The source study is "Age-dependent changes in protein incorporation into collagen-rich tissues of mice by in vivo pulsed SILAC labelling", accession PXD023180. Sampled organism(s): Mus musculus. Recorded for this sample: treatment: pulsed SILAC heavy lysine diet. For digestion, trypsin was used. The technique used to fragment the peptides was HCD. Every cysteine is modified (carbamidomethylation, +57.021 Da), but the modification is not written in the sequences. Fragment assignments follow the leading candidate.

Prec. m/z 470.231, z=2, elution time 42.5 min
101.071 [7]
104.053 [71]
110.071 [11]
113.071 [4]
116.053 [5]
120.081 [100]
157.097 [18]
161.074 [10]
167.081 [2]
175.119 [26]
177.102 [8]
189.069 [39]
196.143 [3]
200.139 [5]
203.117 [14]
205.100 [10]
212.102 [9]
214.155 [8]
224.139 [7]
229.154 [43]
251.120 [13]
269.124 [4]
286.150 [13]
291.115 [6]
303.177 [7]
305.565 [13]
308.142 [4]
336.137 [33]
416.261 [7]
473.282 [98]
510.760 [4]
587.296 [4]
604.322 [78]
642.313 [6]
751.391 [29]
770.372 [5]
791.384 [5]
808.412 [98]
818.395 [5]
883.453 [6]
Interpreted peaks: 175.12 is y1 | 303.18 is y2 | 416.26 is y3 | 473.28 is y4 | 604.32 is y5 | 751.39 is y6 | 808.41 is y7 | 189.07 is b2 | 336.14 is b3 | 286.15 is y2-NH3 | 587.30 is y5-NH3 | 791.38 is y7-NH3 | 161.07 is a2 | 308.14 is a3 | 177.10 is int(GF-CO) | 205.10 is int(GF) | 101.07 is Imm-Q | 104.05 is Imm-M | 120.08 is Imm-F
Interpretation: MGFMGLQR
Estimated confidence: 99%
Modifications: none
Elemental formula: C40H66N12O10S2
Calculated monoisotopic mass: 938.4466 Da
Share of listed intensity explained: 77%
Backbone bonds with an ion: 7 of 7
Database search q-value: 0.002
Stretches of unproven order: none